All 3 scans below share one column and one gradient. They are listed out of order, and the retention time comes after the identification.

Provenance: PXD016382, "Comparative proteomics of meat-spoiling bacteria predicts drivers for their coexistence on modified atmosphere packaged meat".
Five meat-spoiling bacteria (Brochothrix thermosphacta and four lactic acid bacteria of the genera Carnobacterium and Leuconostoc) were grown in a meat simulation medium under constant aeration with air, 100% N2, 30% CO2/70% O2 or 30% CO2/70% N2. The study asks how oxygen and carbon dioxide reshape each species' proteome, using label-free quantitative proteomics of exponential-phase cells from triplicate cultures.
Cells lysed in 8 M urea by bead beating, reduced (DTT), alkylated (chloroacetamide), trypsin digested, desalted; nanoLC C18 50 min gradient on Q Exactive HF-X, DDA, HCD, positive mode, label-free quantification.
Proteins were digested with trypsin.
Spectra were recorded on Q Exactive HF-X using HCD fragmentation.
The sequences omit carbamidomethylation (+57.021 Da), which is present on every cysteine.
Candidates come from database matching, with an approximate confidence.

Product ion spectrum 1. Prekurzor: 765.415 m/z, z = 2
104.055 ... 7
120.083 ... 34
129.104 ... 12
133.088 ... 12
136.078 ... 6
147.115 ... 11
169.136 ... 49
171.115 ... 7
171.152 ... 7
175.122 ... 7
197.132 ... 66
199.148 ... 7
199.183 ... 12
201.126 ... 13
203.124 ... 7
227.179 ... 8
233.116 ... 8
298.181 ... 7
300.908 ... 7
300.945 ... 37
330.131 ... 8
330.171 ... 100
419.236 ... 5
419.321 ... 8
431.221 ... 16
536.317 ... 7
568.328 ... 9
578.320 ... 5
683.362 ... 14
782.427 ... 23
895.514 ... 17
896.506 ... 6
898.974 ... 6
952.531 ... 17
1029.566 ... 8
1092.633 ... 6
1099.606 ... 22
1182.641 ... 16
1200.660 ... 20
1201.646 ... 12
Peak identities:
- F immonium, 120.08
- int. PV-CO, 169.14
- int. GL, 171.12
- int. PV, 197.13
- int. LI-CO, 199.18
- int. LI, 227.18
- y2, 233.12
- int. TPV, 298.18
- y3, 330.17
- int. LGFT, 419.24
- y4, 431.22
- b5, 568.33
- b6, 683.36
- b7, 782.43
- b8, 895.51
- b9, 952.53
- b10, 1099.61
- b11-H2O, 1182.64
- b11, 1200.66
Sequence: FGLIHDVLGFTPVD
Assignment confidence: very strong
Retention time: 63.6 min

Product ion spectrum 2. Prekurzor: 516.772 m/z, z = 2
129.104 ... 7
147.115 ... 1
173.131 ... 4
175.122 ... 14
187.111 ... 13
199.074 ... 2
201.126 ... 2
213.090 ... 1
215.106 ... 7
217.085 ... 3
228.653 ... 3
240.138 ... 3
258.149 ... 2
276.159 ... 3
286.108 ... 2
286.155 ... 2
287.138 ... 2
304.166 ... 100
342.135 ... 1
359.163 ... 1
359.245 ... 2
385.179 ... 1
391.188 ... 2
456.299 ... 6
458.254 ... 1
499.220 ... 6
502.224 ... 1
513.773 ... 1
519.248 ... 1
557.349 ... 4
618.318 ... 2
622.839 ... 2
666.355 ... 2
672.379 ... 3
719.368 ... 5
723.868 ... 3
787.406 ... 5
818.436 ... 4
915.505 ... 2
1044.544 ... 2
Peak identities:
- y1-H2O, 129.10
- y1, 147.12
- a2, 187.11
- b2, 215.11
- y2-H2O, 258.15
- y2, 276.16
- y3, 391.19
- y4-NH3, 502.22
- y4, 519.25
- y5, 618.32
- y6, 719.37
- y7, 818.44
Sequence: DVVTVQN(+0.98)EK
Assignment confidence: very strong
Retention time: 30.0 min

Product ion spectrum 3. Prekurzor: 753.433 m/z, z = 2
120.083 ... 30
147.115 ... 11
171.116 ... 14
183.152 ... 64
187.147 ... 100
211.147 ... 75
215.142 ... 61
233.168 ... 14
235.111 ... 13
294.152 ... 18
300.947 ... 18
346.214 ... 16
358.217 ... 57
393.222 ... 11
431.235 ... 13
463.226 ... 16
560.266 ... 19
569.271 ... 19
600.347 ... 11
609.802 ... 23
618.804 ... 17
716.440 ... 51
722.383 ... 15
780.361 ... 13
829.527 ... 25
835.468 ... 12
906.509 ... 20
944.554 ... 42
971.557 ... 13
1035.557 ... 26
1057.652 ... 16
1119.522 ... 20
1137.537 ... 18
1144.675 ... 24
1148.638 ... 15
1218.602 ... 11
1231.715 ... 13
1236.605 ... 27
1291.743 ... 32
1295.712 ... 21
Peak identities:
- F immonium, 120.08
- y1, 147.12
- a2, 183.15
- b2, 211.15
- y2, 294.15
- b3, 358.22
- y3, 393.22
- b5, 600.35
- y6, 722.38
- y7, 835.47
- y8, 906.51
- y9-CH4SO, 971.56
- y9, 1035.56
- y10, 1148.64
- y11-CH4SO, 1231.72
- y11, 1295.71
Sequence: PLFIEALTDIVM(+15.99)K
Assignment confidence: very strong
Retention time: 66.3 min